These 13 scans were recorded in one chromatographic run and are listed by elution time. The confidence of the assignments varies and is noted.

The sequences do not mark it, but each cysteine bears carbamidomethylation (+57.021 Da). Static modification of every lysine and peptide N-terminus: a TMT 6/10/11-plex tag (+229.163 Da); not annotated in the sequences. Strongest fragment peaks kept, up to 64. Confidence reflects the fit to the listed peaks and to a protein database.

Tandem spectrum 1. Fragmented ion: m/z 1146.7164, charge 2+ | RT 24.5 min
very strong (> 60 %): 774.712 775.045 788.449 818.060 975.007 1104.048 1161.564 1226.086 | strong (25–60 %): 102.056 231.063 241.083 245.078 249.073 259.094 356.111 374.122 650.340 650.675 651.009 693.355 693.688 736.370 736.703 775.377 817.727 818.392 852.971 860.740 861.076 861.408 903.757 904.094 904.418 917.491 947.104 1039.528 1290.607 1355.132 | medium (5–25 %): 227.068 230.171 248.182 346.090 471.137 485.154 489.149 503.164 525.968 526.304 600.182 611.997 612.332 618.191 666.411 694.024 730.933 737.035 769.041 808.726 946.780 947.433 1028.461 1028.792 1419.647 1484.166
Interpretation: MSVAGLKKQFHK as its M+2 isotope (tentative, 40%); alternatively other (tentative, 60%)
Assignments: intact tag = 230.171 | b6 = 788.449

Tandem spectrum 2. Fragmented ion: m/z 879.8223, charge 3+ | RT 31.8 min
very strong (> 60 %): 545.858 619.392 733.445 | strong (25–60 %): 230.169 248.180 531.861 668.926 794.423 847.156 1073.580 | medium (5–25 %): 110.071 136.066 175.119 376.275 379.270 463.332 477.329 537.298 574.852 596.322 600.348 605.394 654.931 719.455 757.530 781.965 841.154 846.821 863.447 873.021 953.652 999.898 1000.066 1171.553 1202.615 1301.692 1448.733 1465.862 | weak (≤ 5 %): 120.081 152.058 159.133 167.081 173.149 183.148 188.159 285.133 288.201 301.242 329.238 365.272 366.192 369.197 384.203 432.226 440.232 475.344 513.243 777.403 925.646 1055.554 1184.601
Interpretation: VKAPVHFVEPLS(ph)PTGVAGHR as its M+1 isotope (confident, 99%)
Chemical formula: C112[13C]8H193N30[15N]2O32P
Assignments: imm. H = 110.071 | imm. F = 120.081 | y1 = 175.119 | intact tag = 230.169 | internal HF = 285.133 | a1 = 301.242 | b1 = 329.238 | y3 = 369.197 | b3²⁺ = 379.270 | internal VHF = 384.203 | y9-H3PO4²⁺ = 432.226 | y4 = 440.232 | b5²⁺ = 477.329 | internal HFVE = 513.243 | y11-H3PO4²⁺ = 537.298 | b6²⁺ = 545.858 | y6 = 596.322 | b7²⁺ = 619.392 | b8²⁺ = 668.926 | b9²⁺ = 733.445 | b3 = 757.530 | y8-NH3 = 777.403 | b10²⁺ = 781.965 | y8 = 794.423 | precursor-H3PO4³⁺ = 846.821 | precursor-H3PO4³⁺ isotope = 847.156 | y9-H3PO4 = 863.447 | b12-H3PO4²⁺ = 873.021 | b5 = 953.652 | y11-H3PO4 = 1073.580 | y11 = 1171.553 | y12-H3PO4 = 1202.615 | y13-H3PO4 = 1301.692

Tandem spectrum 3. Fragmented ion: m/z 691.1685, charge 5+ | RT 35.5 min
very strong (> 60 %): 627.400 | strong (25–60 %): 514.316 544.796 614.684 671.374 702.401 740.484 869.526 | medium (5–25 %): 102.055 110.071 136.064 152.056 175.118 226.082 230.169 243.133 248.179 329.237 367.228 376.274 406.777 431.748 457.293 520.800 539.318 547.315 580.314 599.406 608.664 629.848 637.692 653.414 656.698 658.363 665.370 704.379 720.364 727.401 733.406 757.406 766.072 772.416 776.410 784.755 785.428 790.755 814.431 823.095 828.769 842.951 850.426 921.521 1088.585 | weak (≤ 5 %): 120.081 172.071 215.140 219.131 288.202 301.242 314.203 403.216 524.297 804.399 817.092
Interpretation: VQGLLENGDSVTS(ph)PEKVAPEEGSGKR as its M+1 isotope (tentative, 60%); alternatively VQGLLENGDS(ph)VTSPEKVAPEEGSGKR as its M+1 isotope (doubtful, 30%); alternatively VQGLLENGDSVT(ph)SPEKVAPEEGSGKR as its M+1 isotope (doubtful, 10%)
Assignments for the leading candidate: imm. E = 102.055 | internal NG = 172.071 | y1 = 175.118 | internal LE-CO = 215.140 | intact tag = 230.169 | internal LE = 243.133 | a1 = 301.242 | b1 = 329.237 | y5²⁺ = 367.228 | y6²⁺ = 431.748 | b2 = 457.293 | b3 = 514.316 | y11³⁺ = 539.318 | y8²⁺ = 544.796 | y9²⁺ = 580.314 | a4 = 599.406 | y13³⁺ = 614.684 | b4 = 627.400 | y10²⁺ = 629.848 | precursor-H3PO4⁵⁺ = 671.374 | b5 = 740.484 | y17³⁺ = 766.072 | b6 = 869.526 | y13²⁺ = 921.521 | y8 = 1088.585

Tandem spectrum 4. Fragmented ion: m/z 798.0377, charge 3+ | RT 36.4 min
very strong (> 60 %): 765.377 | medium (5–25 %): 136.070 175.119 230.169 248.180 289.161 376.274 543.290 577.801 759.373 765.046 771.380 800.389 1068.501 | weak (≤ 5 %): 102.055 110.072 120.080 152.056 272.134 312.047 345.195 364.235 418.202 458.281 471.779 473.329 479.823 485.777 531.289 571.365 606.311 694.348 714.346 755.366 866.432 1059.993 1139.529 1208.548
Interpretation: DILRNEDS(ph)GSETAYLENR as its M+1 isotope (confident, 99%)
Chemical formula: C93[13C]4H157N27[15N]O40P
Assignments: imm. E = 102.055 | y1 = 175.119 | intact tag = 230.169 | y2-NH3 = 272.134 | y2 = 289.161 | b1 = 345.195 | b4²⁺ = 364.235 | y3 = 418.202 | b2 = 458.281 | b6²⁺ = 485.777 | y4 = 531.289 | b7²⁺ = 543.290 | b3 = 571.365 | b8-H3PO4²⁺ = 577.801 | b9-H3PO4²⁺ = 606.311 | y5 = 694.348 | b11-H3PO4²⁺ = 714.346 | precursor-H3PO4³⁺ = 765.046 | precursor-H3PO4³⁺ isotope = 765.377 | b13-H3PO4²⁺ = 800.389 | y7 = 866.432 | y10 = 1139.529 | y11-H3PO4 = 1208.548

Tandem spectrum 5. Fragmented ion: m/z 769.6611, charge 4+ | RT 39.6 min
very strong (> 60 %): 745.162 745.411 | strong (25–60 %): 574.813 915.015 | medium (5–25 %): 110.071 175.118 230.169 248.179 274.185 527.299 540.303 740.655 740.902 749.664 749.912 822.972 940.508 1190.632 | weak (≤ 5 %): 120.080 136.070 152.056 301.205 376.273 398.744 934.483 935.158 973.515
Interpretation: APELRGPES(ph)PSPKPEYSVIVEVR as its M+1 isotope (fairly confident, 90%)
Chemical formula: C129[13C]8H223N32[15N]2O43P
Assignments: y1 = 175.118 | intact tag = 230.169 | y2 = 274.185 | b1 = 301.205 | b5²⁺ = 398.744 | b3 = 527.299 | b8²⁺ = 540.303 | b9-H3PO4²⁺ = 574.813 | y12²⁺ = 822.972 | y14²⁺ = 915.015 | b21³⁺ = 934.483 | y10 = 1190.632

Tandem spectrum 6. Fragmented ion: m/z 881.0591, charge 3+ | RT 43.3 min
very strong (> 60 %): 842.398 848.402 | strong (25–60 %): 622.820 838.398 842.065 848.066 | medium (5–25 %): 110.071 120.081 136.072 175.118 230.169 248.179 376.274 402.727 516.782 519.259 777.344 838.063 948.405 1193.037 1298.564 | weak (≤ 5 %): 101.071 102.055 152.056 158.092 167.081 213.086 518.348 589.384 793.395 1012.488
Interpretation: SSDEENGPPSS(ph)PDLDRIAASMR as its M+1 isotope (leaning, 75%); alternatively SSDEENGPPS(ph)SPDLDRIAASMR as its M+1 isotope (doubtful, 10%)
Assignments for the leading candidate: imm. E = 102.055 | y1-NH3 = 158.092 | y1 = 175.118 | intact tag = 230.169 | y7²⁺ = 402.727 | y9²⁺ = 516.782 | b3 = 519.259 | y11²⁺ = 622.820 | b5 = 777.344 | precursor-H3PO4³⁺ = 848.066 | precursor-H3PO4³⁺ isotope = 848.402 | b7 = 948.405 | b11-H3PO4 = 1298.564

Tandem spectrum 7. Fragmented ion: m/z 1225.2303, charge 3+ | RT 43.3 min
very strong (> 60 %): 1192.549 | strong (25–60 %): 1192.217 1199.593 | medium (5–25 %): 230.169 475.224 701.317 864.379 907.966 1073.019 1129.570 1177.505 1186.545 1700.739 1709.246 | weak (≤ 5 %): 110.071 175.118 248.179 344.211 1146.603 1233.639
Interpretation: NLNNSNLFSPVNRDSENLAS(ph)PSEYPENGER as its M+1 isotope (fairly confident, 90%)
Chemical formula: C148[13C]4H236N44[15N]O59P
Assignments: y1 = 175.118 | intact tag = 230.169 | b1 = 344.211 | y4 = 475.224 | y6 = 701.317 | y7 = 864.379 | b14²⁺ = 907.966 | b17²⁺ = 1073.019 | b18²⁺ = 1129.570 | b8 = 1146.603 | y10 = 1177.505 | b20-H3PO4²⁺ = 1199.593 | b9 = 1233.639

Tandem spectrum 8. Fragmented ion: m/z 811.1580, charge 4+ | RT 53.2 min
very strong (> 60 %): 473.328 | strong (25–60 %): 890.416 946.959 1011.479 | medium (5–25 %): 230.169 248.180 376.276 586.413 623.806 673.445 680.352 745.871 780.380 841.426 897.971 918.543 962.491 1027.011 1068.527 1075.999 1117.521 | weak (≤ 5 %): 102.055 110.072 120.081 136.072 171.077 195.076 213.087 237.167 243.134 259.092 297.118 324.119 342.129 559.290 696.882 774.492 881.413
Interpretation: SFS(ph)KEELMSSDLEETAGSTSIPK as its M+1 isotope (tentative, 55%); alternatively S(ph)FSKEELMSSDLEETAGSTSIPK as its M+1 isotope (tentative, 45%)
Assignments for the leading candidate: imm. E = 102.055 | imm. F = 120.081 | intact tag = 230.169 | y2²⁺ = 237.167 | internal EL = 243.134 | internal EE = 259.092 | y1 = 376.276 | y2 = 473.328 | b5²⁺ = 559.290 | y3 = 586.413 | b6²⁺ = 623.806 | y4 = 673.445 | b7²⁺ = 680.352 | b8-H3PO4²⁺ = 696.882 | b8²⁺ = 745.871 | y5 = 774.492 | b9-H2O²⁺ = 780.380 | b11-H3PO4²⁺ = 841.426 | b11-H2O²⁺ = 881.413 | b11²⁺ = 890.416 | b12-H3PO4²⁺ = 897.971 | y7 = 918.543 | b12²⁺ = 946.959 | b13-H3PO4²⁺ = 962.491 | b13²⁺ = 1011.479 | b14-H3PO4²⁺ = 1027.011 | b14²⁺ = 1075.999 | b15-H2O²⁺ = 1117.521

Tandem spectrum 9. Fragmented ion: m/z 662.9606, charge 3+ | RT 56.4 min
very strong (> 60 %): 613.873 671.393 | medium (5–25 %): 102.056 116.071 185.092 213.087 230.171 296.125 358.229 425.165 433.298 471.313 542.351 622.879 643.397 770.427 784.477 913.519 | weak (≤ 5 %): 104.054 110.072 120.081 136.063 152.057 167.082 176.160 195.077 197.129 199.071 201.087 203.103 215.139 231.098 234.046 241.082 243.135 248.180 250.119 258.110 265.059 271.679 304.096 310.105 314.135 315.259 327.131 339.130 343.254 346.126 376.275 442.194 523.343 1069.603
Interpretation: QLAELETEDGMQES(ph)P as its M+1 isotope (fairly confident, 90%); alternatively QLAELET(ph)EDGMQESP as its M+1 isotope (doubtful, 10%)
Chemical formula: C76[13C]4H130N18[15N]O35PS
Assignments for the leading candidate: imm. E = 102.056 | imm. M = 104.054 | y1 = 116.071 | y2-H3PO4 = 185.092 | intact tag = 230.171 | y2-H2O = 265.059 | internal DGM = 304.096 | y3-H3PO4 = 314.135 | internal TED = 346.126 | b1 = 358.229 | y4-H3PO4 = 442.194 | b2 = 471.313 | b3 = 542.351 | a4 = 643.397 | b4 = 671.393 | b5 = 784.477 | b6 = 913.519

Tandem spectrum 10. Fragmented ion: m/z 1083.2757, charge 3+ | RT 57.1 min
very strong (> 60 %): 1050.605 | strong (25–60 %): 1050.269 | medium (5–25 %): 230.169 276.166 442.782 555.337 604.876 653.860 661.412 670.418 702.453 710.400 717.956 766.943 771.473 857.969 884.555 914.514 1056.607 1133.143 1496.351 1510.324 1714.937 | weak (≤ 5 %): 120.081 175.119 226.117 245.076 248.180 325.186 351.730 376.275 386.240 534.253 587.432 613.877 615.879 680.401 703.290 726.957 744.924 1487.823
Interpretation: KDS(ph)IPQVLLPEEEKLIIEETR as its M+1 isotope (confident, 99%)
Chemical formula: C134[13C]12H248N30[15N]3O46P
Assignments: y1 = 175.119 | internal PQ = 226.117 | intact tag = 230.169 | y2 = 276.166 | internal PQV = 325.186 | b2²⁺ = 351.730 | b3-H3PO4²⁺ = 386.240 | b4-H3PO4²⁺ = 442.782 | y4 = 534.253 | b6-H3PO4²⁺ = 555.337 | b1 = 587.432 | b7-H3PO4²⁺ = 604.876 | y8²⁺ = 615.879 | b7²⁺ = 653.860 | b8-H3PO4²⁺ = 661.412 | y9²⁺ = 680.401 | b2 = 702.453 | b8²⁺ = 710.400 | b9-H3PO4²⁺ = 717.956 | y10²⁺ = 744.924 | b9²⁺ = 766.943 | b3-H3PO4 = 771.473 | y12²⁺ = 857.969 | b4-H3PO4 = 884.555 | y13²⁺ = 914.514 | y17²⁺ = 1133.143 | y12 = 1714.937

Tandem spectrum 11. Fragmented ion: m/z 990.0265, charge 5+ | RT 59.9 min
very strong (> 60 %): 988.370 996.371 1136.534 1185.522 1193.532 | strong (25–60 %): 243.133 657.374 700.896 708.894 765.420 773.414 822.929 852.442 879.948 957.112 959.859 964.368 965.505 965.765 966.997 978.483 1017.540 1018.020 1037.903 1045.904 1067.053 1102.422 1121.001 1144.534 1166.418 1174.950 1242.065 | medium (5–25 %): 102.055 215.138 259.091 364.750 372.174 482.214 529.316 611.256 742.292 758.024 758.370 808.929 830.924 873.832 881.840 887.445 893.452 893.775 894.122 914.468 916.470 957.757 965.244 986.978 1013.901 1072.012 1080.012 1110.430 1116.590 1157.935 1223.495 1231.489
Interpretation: EGIQWEAKEDNS(ph)EGEEILEEVGGDLEEEDDHHM(ox)EFCR as its M+2 isotope (fairly confident, 85%); alternatively other (doubtful, 15%)
Chemical formula: C198[13C]8H310N51[15N]2O82PS2
Assignments: imm. E = 102.055 | internal EEI = 372.174 | y3 = 482.214 | b3 = 529.316 | y4 = 611.256 | b4 = 657.374 | b8²⁺ = 700.896 | b9²⁺ = 765.420 | b10²⁺ = 822.929 | b11²⁺ = 879.948 | y13²⁺ = 881.840 | b12-H3PO4²⁺ = 914.468 | y16-CH4SO²⁺ = 964.368 | y16²⁺ = 996.371 | y17-CH4SO²⁺ = 1013.901 | y17²⁺ = 1045.904 | b15-H3PO4²⁺ = 1072.012 | y18²⁺ = 1110.430 | b15²⁺ = 1121.001 | b16-H3PO4²⁺ = 1136.534 | y19²⁺ = 1174.950 | b16²⁺ = 1185.522 | y20²⁺ = 1231.489 | b17²⁺ = 1242.065

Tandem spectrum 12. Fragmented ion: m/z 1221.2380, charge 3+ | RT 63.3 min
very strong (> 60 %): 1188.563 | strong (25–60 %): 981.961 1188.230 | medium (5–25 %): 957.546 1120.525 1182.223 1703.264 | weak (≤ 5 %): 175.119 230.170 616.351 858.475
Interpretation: SGLEELVLSEMNS(ph)PSRTQTGDSSSISSFSYR as its M+1 isotope (tentative, 50%); alternatively SGLEELVLS(ph)EMNSPSRTQTGDSSSISSFSYR as its M+1 isotope (doubtful, 10%); alternatively other (tentative, 40%)
Assignments for the leading candidate: y1 = 175.119 | intact tag = 230.170 | b4 = 616.351 | b6 = 858.475 | b7 = 957.546 | y18²⁺ = 981.961 | y10 = 1120.525

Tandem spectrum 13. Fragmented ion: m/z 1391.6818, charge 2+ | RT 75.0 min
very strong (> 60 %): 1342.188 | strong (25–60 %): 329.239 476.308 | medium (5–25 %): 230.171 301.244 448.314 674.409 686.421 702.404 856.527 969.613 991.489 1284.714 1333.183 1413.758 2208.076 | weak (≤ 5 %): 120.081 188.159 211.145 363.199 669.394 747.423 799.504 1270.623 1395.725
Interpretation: VFPEPTES(ph)GDEGEELGLPLLSTR as its M+1 isotope (tentative, 60%); alternatively VFPEPT(ph)ESGDEGEELGLPLLSTR as its M+1 isotope (tentative, 40%)
Assignments for the leading candidate: imm. F = 120.081 | internal LP = 211.145 | intact tag = 230.171 | a1 = 301.244 | b1 = 329.239 | y3 = 363.199 | a2 = 448.314 | b2 = 476.308 | y6-NH3 = 669.394 | a4 = 674.409 | y6 = 686.421 | b4 = 702.404 | y7 = 799.504 | y8 = 856.527 | y9 = 969.613 | y19-H3PO4²⁺ = 991.489 | b10-H3PO4 = 1270.623 | y12 = 1284.714 | precursor-H3PO4²⁺ = 1342.188 | y13 = 1413.758 | b19-H3PO4 = 2208.076

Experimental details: The sample was taken from Homo sapiens. H1155 cells treated 3 h with 1 µM drug or DMSO; TMT 6-plex labelling, basic pH reversed-phase fractionation into 12 fractions, IMAC phosphopeptide enrichment; nano C18 LC, 120 min gradient, Q Exactive Plus data-dependent MS/MS. Sample conditions: strain: NCI-H1155; material: cells; health: lung cancer cell line; dose: 1 µM; time: 3 h; extract: IMAC phosphopeptide enrichment; tmt channels: DMSO vehicle, foretinib, cabozantinib (duplicates each). The digesting enzyme was trypsin.